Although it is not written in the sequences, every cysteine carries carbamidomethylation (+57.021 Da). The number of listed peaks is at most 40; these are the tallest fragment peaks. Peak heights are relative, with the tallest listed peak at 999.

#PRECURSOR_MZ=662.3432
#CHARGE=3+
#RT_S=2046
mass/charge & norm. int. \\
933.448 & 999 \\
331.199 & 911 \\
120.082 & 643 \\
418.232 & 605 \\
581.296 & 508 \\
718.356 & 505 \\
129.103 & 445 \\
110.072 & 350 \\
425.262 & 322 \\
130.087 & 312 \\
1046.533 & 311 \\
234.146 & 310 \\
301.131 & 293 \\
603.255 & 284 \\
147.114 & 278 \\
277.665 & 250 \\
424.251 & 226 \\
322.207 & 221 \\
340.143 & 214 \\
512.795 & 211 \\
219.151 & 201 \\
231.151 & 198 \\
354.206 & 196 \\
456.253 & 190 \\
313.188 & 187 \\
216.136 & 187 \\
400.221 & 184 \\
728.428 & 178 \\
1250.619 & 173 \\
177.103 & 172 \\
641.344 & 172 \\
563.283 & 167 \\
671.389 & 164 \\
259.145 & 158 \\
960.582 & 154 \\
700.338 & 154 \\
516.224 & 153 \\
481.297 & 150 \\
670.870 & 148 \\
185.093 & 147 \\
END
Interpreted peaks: 147.11 y1; 234.15 y2; 331.20 y3; 418.23 y4; 581.30 y5; 718.36 y6; 933.45 y8; 1046.53 y9; 1250.62 y11; 129.10 y1-18; 130.09 y1-17; 216.14 y2-18; 313.19 y3-18; 400.22 y4-18; 563.28 y5-18; 700.34 y6-18; 425.26 b4-64; 728.43 b7-64; 185.09 internal SP; 301.13 internal HY; 516.22 internal SQHY; 110.07 imm(H); 120.08 imm(F)
Peptide call: RGM[+15.9949]KFVGFISQHYSPSK
Certainty: 0.99
Modifications: oxidation on M3; Calculated monoisotopic mass: 1983.9989 Da; Mass error: +4.5 ppm; Organism: Homo sapiens; Observed mass: 1984.008 Da; Order not shown by the fragments: R1-V6, G7-F8, S10-Q11

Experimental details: The sample was obtained from Homo sapiens. Enzyme: trypsin. Spectra were acquired by HCD fragmentation.